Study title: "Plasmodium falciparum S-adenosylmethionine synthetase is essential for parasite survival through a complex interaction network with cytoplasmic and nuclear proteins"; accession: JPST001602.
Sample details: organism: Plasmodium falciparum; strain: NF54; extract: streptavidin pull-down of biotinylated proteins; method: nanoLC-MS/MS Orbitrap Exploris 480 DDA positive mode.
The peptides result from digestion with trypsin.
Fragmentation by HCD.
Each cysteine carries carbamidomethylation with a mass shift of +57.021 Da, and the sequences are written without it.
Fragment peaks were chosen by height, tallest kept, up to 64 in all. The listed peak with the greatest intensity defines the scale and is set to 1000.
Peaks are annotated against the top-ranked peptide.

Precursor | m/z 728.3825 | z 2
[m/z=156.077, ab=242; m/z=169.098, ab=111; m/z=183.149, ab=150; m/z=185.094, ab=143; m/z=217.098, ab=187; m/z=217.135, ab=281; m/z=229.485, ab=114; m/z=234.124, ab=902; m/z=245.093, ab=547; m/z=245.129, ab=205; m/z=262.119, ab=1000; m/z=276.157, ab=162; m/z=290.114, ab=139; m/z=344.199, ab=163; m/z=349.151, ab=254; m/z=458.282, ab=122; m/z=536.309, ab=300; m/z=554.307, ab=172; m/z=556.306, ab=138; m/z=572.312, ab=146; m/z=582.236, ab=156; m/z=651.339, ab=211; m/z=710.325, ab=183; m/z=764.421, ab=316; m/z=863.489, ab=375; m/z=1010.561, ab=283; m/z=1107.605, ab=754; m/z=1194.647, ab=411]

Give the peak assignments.
internal SP: 185.094
internal PF-CO: 217.135
a2: 234.124
b2-NH3: 245.093
internal PF: 245.129
b2: 262.119
y2: 276.157
internal PFV: 344.199
b3: 349.151
y4: 536.309
y9^2: 554.307
internal PFVLD: 572.312
y5: 651.339
y6: 764.421
y7: 863.489
y8: 1010.561
y9: 1107.605
y10: 1194.647

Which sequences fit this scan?
- NFSPFVLDFLEK 99%

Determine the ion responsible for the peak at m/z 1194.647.
You are looking at y10 at m/z 1194.647, which corresponds to the last 10 residues (SPFVLDFLEK), charge 1+.